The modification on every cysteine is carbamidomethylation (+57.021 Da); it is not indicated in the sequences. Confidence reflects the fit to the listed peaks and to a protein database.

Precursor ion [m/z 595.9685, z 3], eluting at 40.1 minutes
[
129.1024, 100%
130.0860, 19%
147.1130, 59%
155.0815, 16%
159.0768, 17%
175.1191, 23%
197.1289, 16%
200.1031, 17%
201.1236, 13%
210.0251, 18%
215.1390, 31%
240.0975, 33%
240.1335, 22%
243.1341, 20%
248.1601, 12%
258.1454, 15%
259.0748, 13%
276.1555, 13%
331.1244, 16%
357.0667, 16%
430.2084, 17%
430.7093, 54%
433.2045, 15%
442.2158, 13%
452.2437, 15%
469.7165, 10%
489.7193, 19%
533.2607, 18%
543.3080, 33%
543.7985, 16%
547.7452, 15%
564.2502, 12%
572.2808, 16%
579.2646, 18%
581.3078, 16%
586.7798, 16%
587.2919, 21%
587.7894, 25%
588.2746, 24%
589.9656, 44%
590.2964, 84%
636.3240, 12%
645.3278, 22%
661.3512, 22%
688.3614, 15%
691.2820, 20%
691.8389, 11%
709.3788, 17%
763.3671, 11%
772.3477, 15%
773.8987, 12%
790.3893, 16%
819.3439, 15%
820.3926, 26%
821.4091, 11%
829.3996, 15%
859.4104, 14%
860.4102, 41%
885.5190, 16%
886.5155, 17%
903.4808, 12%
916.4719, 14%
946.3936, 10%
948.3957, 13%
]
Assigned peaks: 147.1130 (y1 +K) | 276.1555 (y2 +E) | 533.2607 (y4 +EQ) | 661.3512 (y5 +K) | 790.3893 (y6 +E) | 903.4808 (y7 +L) | 452.2437 (y7 2+) | 645.3278 (y10 2+ +EKE) | 709.3788 (y11 2+ +K) | 773.8987 (y12 2+ +E) | 240.0975 (b2 +[-17.0265]-QQ) | 442.2158 (b7 2+) | 691.8389 (b11 2+) | 820.3926 (b13 2+ +QE) | 129.1024 (y1-H2O) | 130.0860 (y1-NH3) | 258.1454 (y2-H2O) | 636.3240 (y10-H2O 2+) | 433.2045 (b7-H2O 2+) | 589.9656 (parent-H2O 3+) | 590.2964 (parent-NH3 3+)
Peptide call: [-17.0265]-QQEKEKELEKEQEK (99%)
Mods: cyclisation to pyroglutamate on the N-terminus
Error: +2.5 ppm
Protein match: Protein PRRC2C (PRRC2C, Q9Y520)
Protein positions: 538-551
Taxon: Homo sapiens
Neutral mass: 1784.884 Da
Residues the ladder does not order: Q1-Q2, E5-E7

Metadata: The biological source of the sample is Homo sapiens. Experimental condition: material: glioblastoma cell line cells. Spectra were acquired by HCD fragmentation.